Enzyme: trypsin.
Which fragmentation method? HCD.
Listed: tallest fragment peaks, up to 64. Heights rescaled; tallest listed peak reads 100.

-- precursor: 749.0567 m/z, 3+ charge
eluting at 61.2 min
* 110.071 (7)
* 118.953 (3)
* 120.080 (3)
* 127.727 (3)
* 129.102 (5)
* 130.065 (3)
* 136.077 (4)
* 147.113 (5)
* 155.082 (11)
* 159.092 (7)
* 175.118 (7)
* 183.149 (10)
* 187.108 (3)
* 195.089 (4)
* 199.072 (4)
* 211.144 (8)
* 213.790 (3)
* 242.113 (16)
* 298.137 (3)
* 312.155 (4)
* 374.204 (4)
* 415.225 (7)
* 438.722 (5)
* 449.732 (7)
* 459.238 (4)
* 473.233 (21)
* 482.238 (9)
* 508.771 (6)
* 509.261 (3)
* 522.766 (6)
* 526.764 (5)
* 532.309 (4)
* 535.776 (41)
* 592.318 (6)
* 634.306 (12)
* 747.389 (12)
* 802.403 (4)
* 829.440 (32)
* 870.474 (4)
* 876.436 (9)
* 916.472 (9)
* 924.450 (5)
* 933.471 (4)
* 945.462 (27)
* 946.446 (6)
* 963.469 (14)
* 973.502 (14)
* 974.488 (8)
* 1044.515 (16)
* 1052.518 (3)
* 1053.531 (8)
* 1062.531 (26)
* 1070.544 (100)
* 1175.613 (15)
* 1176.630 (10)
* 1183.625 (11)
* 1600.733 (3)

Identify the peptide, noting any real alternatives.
{"GHGPVWIESVLPGSPAENASLK": 0.99}

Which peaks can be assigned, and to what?
110.071: imm H | 129.102: y(1)-H2O | 147.113: y(1) | 155.082: int. GP | 159.092: imm W | 183.149: int. LP-CO | 187.108: int. SV | 195.089: b(2) | 211.144: int. LP | 242.113: int. PGS | 298.137: int. PAE | 374.204: b(7)^2 | 415.225: y(8)^2 | 438.722: b(8)^2 | 449.732: y(9)-H2O^2 | 473.233: b(9)-H2O^2 | 482.238: b(9)^2 | 522.766: b(10)-H2O^2 | 526.764: y(11)-H2O^2 | 532.309: y(5) | 535.776: y(11)^2 | 592.318: y(12)^2 | 634.306: b(6) | 747.389: b(7) | 829.440: y(8) | 876.436: b(8) | 916.472: y(9) | 945.462: b(9)-H2O | 963.469: b(9) | 973.502: y(10) | 1044.515: b(10)-H2O | 1053.531: y(11)-NH3 | 1062.531: b(10) | 1070.544: y(11) | 1175.613: b(11) | 1183.625: y(12)

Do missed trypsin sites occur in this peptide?
No missed sites.

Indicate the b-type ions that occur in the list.
b2, b6, b7, b8, b9, b10 and b11.

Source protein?
Delphilin (Grid2ip, Q0QWG9, Mus musculus), residues 284 to 305.